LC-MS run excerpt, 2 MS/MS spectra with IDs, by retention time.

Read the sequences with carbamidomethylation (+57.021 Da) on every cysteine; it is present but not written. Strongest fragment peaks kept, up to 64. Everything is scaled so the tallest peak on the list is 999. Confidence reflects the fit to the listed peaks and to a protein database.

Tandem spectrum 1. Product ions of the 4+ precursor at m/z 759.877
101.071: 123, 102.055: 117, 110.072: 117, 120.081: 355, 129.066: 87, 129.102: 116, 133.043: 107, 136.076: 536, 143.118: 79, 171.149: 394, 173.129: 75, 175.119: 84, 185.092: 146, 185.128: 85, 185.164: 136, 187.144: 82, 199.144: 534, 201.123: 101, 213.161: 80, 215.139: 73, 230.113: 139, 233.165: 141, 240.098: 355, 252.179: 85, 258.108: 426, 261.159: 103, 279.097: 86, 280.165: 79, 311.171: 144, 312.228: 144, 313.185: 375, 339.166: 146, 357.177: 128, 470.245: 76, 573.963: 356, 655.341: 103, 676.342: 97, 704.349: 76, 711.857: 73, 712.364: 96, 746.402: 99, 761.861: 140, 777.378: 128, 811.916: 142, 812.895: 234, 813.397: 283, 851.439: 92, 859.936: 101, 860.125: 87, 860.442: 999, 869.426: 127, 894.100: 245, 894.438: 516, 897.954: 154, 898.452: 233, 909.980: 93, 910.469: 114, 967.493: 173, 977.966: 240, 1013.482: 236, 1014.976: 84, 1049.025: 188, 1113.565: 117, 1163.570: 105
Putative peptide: EQVPSLGSNVACGLAYTDYHKAAMGLGAR - 0.90
Modified residues: only the fixed ones
Formula: C130H206N38O42S2
Monoisotopic mass: 3035.4593 Da
Matched peaks:
860.442 y16-H2O^2
136.076 immonium Y
894.438 b9-H2O
258.108 b2
240.098 b2-H2O
813.397 y15^2 M+1
894.100 y26^3
977.966 y18^2
1013.482 y19^2
812.895 y15^2
898.452 y17^2 M+1
897.954 y17^2
185.092 int(PS)
339.166 b3-H2O
230.113 a2
777.378 y14^2
357.177 b3
101.071 immonium Q
102.055 a1
110.072 immonium H
133.043 immonium C(cam)
1163.570 y22^2
201.123 int(SL)
746.402 y8
129.066 int(GA)
279.097 int(DY)
185.128 int(LA)
175.119 y1
173.129 int(SL-CO)

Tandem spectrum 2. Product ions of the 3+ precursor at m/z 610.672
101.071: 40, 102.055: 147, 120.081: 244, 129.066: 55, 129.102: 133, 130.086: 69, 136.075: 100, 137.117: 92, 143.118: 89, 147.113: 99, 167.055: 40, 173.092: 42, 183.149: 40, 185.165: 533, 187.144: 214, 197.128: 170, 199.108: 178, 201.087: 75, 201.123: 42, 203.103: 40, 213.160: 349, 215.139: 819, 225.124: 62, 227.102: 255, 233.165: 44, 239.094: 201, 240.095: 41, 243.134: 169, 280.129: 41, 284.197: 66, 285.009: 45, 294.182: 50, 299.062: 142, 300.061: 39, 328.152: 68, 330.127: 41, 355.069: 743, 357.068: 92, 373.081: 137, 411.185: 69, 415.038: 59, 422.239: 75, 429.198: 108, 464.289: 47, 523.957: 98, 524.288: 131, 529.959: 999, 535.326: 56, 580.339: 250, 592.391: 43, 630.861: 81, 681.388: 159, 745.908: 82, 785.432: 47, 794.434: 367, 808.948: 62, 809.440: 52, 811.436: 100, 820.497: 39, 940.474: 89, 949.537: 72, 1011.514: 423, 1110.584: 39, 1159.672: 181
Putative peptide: EIPETTPIEEVKGLFK - 0.99
Modified residues: none
Formula: C84H136N18O27
Monoisotopic mass: 1828.9822 Da
Matched peaks:
529.959 y14^3
215.139 a2
794.434 y14^2
580.339 y10^2
120.081 immonium F
1159.672 y10
243.134 b2
681.388 y12^2
102.055 a1
129.102 y1-H2O
429.198 int(PETT)
147.113 y1
745.908 y13^2
630.861 y11^2
949.537 y8
130.086 y1-NH3
328.152 int(PET)
225.124 b2-H2O
294.182 y2
464.289 y4
785.432 y14-H2O^2
820.497 y7

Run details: In terms of species, the sample is from Homo sapiens. Enzymatic digestion was performed using trypsin. Peptide fragmentation: HCD.